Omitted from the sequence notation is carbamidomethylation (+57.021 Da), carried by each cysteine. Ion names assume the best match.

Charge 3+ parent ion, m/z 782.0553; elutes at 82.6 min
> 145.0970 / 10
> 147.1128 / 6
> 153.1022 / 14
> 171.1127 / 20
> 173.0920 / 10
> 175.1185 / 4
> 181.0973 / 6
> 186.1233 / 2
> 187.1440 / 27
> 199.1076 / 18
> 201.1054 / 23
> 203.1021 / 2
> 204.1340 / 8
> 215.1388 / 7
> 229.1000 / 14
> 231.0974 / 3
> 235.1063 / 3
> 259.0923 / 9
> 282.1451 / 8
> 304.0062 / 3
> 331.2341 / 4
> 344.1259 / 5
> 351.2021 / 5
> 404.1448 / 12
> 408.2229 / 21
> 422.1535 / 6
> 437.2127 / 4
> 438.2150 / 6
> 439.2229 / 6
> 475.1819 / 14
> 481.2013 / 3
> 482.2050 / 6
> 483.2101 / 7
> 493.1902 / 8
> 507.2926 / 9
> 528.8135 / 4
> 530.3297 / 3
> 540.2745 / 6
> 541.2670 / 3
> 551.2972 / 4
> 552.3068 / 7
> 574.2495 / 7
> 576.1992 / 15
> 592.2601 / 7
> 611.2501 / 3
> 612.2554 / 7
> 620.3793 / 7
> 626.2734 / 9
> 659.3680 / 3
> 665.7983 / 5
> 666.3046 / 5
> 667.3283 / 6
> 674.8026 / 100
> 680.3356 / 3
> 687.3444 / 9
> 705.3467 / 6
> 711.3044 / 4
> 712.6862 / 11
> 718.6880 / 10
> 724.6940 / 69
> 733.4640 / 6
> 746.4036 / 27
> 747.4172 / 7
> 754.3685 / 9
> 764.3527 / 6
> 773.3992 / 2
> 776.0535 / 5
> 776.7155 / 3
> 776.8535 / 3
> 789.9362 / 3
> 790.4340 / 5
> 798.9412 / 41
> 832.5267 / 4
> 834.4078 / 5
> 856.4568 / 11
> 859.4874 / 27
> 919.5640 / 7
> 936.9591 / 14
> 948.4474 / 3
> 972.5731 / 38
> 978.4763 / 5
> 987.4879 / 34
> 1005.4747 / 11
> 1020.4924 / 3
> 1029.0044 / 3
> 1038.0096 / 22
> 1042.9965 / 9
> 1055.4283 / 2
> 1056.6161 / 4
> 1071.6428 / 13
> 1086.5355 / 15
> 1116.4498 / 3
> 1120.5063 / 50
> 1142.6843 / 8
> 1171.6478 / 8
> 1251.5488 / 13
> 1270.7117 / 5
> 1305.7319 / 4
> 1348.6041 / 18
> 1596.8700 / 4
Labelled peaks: no ion series assigned
Ranking: none found
Neutral mass: 2343.144 Da

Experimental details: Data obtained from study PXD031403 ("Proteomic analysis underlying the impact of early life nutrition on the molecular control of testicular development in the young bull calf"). Material from Bos taurus was analysed. Experimental condition: material: testes parenchyma. The enzyme used for digestion was trypsin. Spectra from Q Exactive, fragmentation method HCD.